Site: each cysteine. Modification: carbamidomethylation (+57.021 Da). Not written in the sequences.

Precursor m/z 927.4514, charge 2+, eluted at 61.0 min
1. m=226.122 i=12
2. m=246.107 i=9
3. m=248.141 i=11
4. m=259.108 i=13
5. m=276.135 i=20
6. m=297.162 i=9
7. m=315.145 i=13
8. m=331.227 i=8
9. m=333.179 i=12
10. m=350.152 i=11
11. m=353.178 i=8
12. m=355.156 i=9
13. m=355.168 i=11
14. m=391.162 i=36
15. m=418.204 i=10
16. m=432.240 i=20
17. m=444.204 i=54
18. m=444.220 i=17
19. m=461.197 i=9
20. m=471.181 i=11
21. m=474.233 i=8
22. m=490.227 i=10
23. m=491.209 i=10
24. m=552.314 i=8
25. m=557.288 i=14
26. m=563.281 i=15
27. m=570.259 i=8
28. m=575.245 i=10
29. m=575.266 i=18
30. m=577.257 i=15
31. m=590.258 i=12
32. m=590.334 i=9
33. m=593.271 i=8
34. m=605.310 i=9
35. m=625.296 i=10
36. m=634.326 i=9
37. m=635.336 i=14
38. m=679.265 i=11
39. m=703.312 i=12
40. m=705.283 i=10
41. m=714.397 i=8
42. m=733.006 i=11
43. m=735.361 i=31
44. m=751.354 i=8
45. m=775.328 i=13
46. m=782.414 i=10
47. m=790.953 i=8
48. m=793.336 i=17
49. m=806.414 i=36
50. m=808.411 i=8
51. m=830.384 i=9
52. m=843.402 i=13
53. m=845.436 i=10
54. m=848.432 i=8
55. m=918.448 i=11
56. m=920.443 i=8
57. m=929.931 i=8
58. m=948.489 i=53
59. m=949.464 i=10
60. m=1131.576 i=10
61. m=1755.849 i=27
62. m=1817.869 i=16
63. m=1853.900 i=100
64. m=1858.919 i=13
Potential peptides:
* FQDTTEALAAATAMVEGK [0.99]
Modified residues: none; Chemical formula: C79H128N20O29S; Theoretical neutral mass: 1852.8877 Da; Matched intensity: 43%; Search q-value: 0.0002; Observed mass: 1852.888 Da
Interpreted peaks: a2 = 248.14, b2-NH3 = 259.11, b2 = 276.14, y3 = 333.18, b3 = 391.16, y4 = 432.24, y5 = 563.28, b5-H2O = 575.25, y6 = 634.33, b6-NH3 = 705.28, y7 = 735.36, b7-H2O = 775.33, b7 = 793.34, y8 = 806.41, precursor-H2O++ = 918.45, y10 = 948.49, precursor = 1853.90

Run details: The sample: extract: PBS wash with protease inhibitors. Proteins were digested with trypsin. Measurements were performed with timsTOF Pro as the instrument.